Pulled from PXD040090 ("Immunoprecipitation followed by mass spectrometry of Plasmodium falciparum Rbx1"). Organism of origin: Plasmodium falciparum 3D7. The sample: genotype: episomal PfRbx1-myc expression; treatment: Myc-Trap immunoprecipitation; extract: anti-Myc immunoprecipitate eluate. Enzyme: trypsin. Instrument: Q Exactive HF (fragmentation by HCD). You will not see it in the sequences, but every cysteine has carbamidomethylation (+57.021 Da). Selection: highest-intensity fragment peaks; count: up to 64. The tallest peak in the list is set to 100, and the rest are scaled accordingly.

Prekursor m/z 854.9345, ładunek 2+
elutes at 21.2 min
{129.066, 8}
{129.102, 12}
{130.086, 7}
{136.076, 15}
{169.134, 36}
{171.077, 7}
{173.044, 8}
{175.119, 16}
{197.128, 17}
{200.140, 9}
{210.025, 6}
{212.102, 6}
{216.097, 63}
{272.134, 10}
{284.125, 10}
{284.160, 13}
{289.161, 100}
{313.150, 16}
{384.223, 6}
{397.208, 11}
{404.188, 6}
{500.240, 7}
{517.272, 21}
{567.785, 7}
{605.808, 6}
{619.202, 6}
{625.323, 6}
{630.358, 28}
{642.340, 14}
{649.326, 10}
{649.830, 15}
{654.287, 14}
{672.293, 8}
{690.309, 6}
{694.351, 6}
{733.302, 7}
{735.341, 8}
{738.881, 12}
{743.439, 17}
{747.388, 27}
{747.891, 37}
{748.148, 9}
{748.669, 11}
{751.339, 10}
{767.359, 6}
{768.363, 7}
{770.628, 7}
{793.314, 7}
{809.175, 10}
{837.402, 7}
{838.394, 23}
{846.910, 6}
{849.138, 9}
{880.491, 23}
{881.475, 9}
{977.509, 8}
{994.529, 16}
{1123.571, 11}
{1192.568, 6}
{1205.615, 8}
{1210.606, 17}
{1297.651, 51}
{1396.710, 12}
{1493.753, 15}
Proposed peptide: TNPVSSENHLILDNR
Confidence in the match: 99%
Mods: none
Calculated mass: 1707.8540 Da
Intensity explained: 66%
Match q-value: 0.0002
Source protein: Uncharacterized protein (PF3D7_0108300, Q8I259)
Measured neutral mass: 1707.854 Da
Peaks accounted for:
169.13 → PV-CO internal
175.12 → y1
197.13 → PV internal
212.10 → NP internal
216.10 → b2
272.13 → y2-NH3
284.16 → PVS internal
289.16 → y2
313.15 → b3
404.19 → y3
500.24 → y4-NH3
517.27 → y4
605.81 → y10++
630.36 → y5
649.33 → y11++
649.83 → y11++ isotope
738.88 → y13-NH3++
743.44 → y6
747.39 → y13++
747.89 → y13++ isotope
880.49 → y7
977.51 → y8-NH3
994.53 → y8
1123.57 → y9
1210.61 → y10
1297.65 → y11
1396.71 → y12
1493.75 → y13